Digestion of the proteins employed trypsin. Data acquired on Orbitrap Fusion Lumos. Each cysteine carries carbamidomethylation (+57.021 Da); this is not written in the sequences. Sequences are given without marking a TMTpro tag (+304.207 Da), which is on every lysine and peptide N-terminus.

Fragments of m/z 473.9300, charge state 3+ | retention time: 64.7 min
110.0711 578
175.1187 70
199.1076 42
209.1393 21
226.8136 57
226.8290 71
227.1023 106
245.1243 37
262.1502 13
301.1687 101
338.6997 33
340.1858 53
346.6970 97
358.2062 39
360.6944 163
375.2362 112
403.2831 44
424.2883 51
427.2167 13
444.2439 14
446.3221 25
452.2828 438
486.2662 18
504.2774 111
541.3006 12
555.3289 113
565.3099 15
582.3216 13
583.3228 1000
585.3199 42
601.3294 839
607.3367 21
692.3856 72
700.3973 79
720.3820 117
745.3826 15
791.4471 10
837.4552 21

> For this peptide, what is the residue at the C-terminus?
Residue: arginine (R).

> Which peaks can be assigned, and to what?
immonium H 110.07, y1 175.12, internal PE-CO 199.11, internal PE 227.10, y2-NH3 245.12, y2 262.15, y5++ 301.17, internal PEL 340.19, y3-NH3 358.21, b3++ 360.69, y3 375.24, a1 424.29, internal PELS 427.22, b1 452.28, y4-H2O 486.27, y4 504.28, a2 555.33, b2-H2O 565.31, b2 583.32, y5 601.33, a3 692.39, y6 700.40, b3 720.38, y7 837.46

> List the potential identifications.
* FMHVPELSR - firm

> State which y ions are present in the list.
y1, y2, y3, y4, y5, y6 and y7.

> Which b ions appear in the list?
b1, b2 and b3.

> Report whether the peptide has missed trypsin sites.
Missed cleavages: none.